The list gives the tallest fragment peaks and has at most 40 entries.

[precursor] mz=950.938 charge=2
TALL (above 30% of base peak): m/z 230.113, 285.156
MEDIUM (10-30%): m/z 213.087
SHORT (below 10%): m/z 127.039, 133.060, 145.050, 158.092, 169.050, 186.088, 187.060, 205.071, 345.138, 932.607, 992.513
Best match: NAVLELTHNYGTENDPN 90%
Elemental formula: C80H121N23O31; Theoretical neutral mass: 1899.8599 Da; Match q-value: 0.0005; Measured neutral mass: 1899.861 Da; Order not fixed by the main ion series: N1-A2, L4-N9, Y10-N14
Assigned peaks: y2+ = 230.113, b3+ = 285.156, y2-NH3+ = 213.087, a2+ = 158.092, y3+ = 345.138, y1+ = 133.060, b2+ = 186.088, b9+ = 992.513

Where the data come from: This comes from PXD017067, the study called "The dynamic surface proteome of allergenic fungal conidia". Conditions of this sample: material: resting conidia. For digestion, trypsin was used. Recorded on Q Exactive.